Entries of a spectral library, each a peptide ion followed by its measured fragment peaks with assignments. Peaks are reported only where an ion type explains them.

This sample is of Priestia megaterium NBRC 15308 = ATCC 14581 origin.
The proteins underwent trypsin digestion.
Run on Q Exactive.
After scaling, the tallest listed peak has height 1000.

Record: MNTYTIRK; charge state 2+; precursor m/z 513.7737
74.061[60] imm. T
84.081[326] imm. K-NH3
86.097[133] imm. L/I
87.056[58] imm. N
104.053[1000] imm. M
112.087[41] imm. R-NH3
129.102[380] y1-H2O+
130.086[49] y1-NH3+
136.076[144] imm. Y
147.113[80] y1+
229.064[141] b2-NH3+
246.090[211] b2+
286.187[23] y2-NH3+
303.211[25] y2+
329.126[40] b3-H2O+
347.136[23] b3+
391.233[27] y6++
517.344[239] y4+
534.303[24] internal-YTIR
680.406[75] y5+
781.453[50] y6+
Est. probability: 0.99

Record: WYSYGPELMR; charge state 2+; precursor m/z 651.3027
136.076[1000] imm. Y
159.091[559] imm. W
175.119[232] y1+
322.155[478] a2+
419.176[55] b3-H2O+
645.337[108] y5+
702.356[406] y6+
865.414[109] y7+
952.460[393] y8+
Est. probability: 0.99

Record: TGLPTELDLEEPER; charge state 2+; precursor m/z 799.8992
131.081[71] a2+
158.092[44] y1-NH3+
159.077[247] b2+
171.112[368] internal-GL
175.119[551] y1+
181.097[446] internal-PT-H2O
199.108[414] internal-PT
231.097[125] internal-TE
243.134[71] internal-EL
272.161[64] b3+
310.140[365] internal-PTE-H2O
328.148[302] internal-PTE
384.186[204] y3-NH3+
401.214[1000] y3+
441.233[89] internal-LPTE
512.248[120] y4-H2O+
530.256[591] y4+
556.261[171] y9-H2O++
659.300[435] y5+
664.318[60] y11++
755.361[45] y6-NH3+
772.383[891] y6+
887.411[749] y7+
1000.491[487] y8+
1111.530[107] y9-H2O+
1129.524[266] y9+
1230.587[375] y10+
1327.639[318] y11+
Est. probability: 0.99

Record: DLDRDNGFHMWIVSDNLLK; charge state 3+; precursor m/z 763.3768
159.091[104] imm. W
201.123[232] a2+
260.197[116] y2+
299.138[180] b5-H2O++
317.110[83] internal-SDN
430.191[126] internal-SDNL
487.325[103] y4+
615.273[115] b5+
689.379[91] y6+
786.342[131] b7+
788.458[149] y7+
800.372[76] b13++
933.404[919] b8+
1042.470[557] a9+
1070.464[1000] b9+
1087.613[149] y9+
1173.507[103] a10+
1201.502[515] b10+
1387.590[518] b11+
1472.673[77] a12+
1500.668[303] b12+
Est. probability: 0.99